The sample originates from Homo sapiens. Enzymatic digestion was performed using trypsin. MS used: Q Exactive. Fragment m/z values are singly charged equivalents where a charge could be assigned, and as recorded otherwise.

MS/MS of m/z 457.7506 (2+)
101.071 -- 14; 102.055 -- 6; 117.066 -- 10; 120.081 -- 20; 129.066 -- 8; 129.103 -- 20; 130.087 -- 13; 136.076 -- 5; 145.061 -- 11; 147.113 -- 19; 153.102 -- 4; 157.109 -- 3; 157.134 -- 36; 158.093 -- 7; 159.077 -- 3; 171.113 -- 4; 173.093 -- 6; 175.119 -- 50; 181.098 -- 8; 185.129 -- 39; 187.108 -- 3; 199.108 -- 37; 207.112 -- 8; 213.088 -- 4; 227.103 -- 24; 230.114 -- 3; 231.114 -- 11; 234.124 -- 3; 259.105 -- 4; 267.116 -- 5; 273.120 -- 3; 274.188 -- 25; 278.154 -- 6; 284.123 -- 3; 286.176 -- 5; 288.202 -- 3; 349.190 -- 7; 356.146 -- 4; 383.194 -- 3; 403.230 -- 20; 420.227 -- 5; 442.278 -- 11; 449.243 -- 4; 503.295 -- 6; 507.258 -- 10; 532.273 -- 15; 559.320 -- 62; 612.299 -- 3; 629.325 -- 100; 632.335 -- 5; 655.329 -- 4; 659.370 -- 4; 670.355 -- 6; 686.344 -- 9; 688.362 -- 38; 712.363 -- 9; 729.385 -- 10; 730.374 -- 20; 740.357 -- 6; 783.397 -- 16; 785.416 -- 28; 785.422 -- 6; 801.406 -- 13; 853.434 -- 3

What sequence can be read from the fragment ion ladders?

The precursor appears at m/z 457.7506 with charge 2+; its neutral mass is 913.487 Da.

y series read C-terminus first; origin at water plus a proton (19.018):
y1 175.119: +156.101 = R
y2 274.188: +99.069 = V
y3 403.230: +129.042 = E
y4 532.273: +129.043 = E
y5 629.325: +97.052 = P
y6 730.374: +101.049 = T
y7 801.406: +71.032 = A
Final y -> MH+: 113.09 = L/I

b-ion ladder, read starting at the N-terminus, from a single proton (1.007):
b2 185.129: +184.122 = possibly A + L/I (order not shown)
b3 286.176: +101.047 = T

The peptide matched here is IATPEEVR; its mass is calculated as 913.487 Da. The masses do not tell L from I, so that choice is not read from the ladders.

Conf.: confident, 99%
Explained peaks: 629.325 is y5, 175.119 is y1, 185.129 is b2, 199.108 is internal-TP, 157.134 is a2, 274.188 is y2, 227.103 is internal-PE, 403.230 is y3, 730.374 is y6, 783.397 is y7-H2O, 532.273 is y4, 801.406 is y7, 712.363 is y6-H2O, 181.098 is internal-TP-H2O, 158.093 is y1-NH3, 102.055 is immonium E, 173.093 is internal-AT, 286.176 is b3, 356.146 is internal-PEE, 171.113 is internal-TP-CO, 612.299 is y5-NH3, 157.109 is y1-H2O